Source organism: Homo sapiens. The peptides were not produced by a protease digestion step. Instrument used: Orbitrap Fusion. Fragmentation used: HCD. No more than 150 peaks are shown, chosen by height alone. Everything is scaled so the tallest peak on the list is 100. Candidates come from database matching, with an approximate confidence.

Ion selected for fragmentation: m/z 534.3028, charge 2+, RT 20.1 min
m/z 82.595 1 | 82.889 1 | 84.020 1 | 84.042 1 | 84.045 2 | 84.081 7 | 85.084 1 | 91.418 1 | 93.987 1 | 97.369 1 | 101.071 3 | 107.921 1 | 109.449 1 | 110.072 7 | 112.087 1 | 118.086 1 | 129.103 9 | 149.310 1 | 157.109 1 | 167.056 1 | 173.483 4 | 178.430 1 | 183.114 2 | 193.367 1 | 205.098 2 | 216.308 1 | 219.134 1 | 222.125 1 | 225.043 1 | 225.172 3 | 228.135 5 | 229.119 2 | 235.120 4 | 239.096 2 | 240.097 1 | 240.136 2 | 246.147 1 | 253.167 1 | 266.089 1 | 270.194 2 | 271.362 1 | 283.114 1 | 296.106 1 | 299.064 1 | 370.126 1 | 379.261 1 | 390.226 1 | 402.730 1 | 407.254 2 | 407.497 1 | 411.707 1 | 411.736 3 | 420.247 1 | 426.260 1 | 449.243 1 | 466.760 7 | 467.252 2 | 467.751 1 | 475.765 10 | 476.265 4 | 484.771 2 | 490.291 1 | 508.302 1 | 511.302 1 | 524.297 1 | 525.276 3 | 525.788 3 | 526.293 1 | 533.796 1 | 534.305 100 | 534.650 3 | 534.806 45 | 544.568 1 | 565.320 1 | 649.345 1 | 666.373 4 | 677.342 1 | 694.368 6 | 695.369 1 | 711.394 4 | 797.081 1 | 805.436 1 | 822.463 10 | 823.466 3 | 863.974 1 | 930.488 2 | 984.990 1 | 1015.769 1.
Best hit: RLHTGEKQV
Est. probability: 0.99
Modifications: none
Molecular formula: C45H78N16O14
Mass error: +2.5 ppm
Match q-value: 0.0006
From protein: Zinc finger protein 761 (ZNF761, Q86XN6)
Residues: 738-746
Order not shown by the fragments: R1-L2
Fragment ions:
- E-18 immonium, 84.045
- K-17 immonium, 84.081
- K-17 immonium 13C, 85.084
- Q immonium, 101.071
- H immonium, 110.072
- R-17 immonium, 112.087
- y1, 118.086
- y2-18, 228.135
- y2-17, 229.119
- y2, 246.147
- b2-17, 253.167
- b2, 270.194
- a3, 379.261
- b3-17, 390.226
- b7-18(2+), 402.730
- b3, 407.254
- b7(2+), 411.736
- b8-18(2+), 466.760
- b8-17(2+), 467.252
- b8-17(2+) 13C, 467.751
- b8(2+), 475.765
- b8(2+) 13C, 476.265
- b4-18, 490.291
- b4, 508.302
- parent-17(2+), 525.788
- parent-17(2+) 13C, 526.293
- parent(2+), 534.305
- parent(2+) 13C, 534.806
- b5, 565.320
- a6, 666.373
- b6-17, 677.342
- b6, 694.368
- b6 13C, 695.369
- b7-17, 805.436
- b7, 822.463
- b7 13C, 823.466